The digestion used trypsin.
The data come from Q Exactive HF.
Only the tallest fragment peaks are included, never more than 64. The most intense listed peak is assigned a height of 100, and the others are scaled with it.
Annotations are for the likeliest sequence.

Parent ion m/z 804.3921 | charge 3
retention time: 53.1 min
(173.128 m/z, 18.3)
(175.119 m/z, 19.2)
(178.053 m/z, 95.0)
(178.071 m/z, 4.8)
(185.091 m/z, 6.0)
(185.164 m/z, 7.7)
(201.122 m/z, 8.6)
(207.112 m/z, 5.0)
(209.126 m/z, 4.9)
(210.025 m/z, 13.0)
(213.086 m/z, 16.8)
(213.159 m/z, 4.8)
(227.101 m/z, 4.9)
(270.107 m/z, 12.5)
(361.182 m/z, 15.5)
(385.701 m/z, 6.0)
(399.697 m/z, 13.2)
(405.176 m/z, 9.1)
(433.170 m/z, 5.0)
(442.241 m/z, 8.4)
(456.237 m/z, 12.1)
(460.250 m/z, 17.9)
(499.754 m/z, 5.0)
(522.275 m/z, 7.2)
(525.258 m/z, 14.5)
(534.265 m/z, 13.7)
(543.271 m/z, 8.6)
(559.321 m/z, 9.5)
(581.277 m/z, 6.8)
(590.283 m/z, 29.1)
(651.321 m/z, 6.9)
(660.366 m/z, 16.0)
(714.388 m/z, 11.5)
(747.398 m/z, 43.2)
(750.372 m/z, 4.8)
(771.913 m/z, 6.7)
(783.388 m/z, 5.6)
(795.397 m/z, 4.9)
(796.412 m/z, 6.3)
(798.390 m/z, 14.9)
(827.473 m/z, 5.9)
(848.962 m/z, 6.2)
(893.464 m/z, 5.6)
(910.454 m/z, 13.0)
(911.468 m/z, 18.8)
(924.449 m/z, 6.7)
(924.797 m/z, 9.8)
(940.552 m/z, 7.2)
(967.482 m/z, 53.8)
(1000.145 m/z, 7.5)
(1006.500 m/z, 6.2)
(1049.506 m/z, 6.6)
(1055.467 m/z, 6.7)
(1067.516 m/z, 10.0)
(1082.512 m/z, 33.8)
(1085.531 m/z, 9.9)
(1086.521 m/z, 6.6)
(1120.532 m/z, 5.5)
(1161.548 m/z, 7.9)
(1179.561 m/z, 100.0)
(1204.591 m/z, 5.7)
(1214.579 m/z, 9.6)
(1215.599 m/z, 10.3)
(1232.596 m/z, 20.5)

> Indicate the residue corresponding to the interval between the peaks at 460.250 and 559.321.
The step is 99.071; valine (V) has residue mass 99.068 and matches it.

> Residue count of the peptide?
The peptide is 22 residues long.

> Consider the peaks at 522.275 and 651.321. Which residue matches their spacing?
Spacing 129.046 -> glutamate (E), residue mass 129.043.

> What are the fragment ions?
m/z 175.119: y1
m/z 361.182: y3
m/z 460.250: y4
m/z 559.321: y5
m/z 660.366: y6
m/z 747.398: y7
m/z 910.454: y8
m/z 967.482: y9
m/z 1082.512: y10
m/z 1179.561: y11
m/z 590.283: y11^2
m/z 1049.506: y19^2
m/z 522.275: b5
m/z 651.321: b6
m/z 798.390: b7
m/z 399.697: b7^2
m/z 911.468: b8
m/z 456.237: b8^2
m/z 499.754: b9^2
m/z 1085.531: b10
m/z 543.271: b10^2
m/z 1232.596: b11
m/z 442.241: y4-H2O
m/z 1161.548: y11-H2O
m/z 581.277: y11-H2O^2
m/z 893.464: b8-H2O
m/z 1067.516: b10-H2O
m/z 534.265: b10-H2O^2
m/z 1214.579: b11-H2O
m/z 173.128: int. IS-CO
m/z 185.091: int. PD-CO
m/z 201.122: int. IS
m/z 213.086: int. PD
m/z 270.107: int. PDG
m/z 433.170: int. PDGY

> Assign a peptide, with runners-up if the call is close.
KANAHEFISSFPDGYSTVVGER 0.99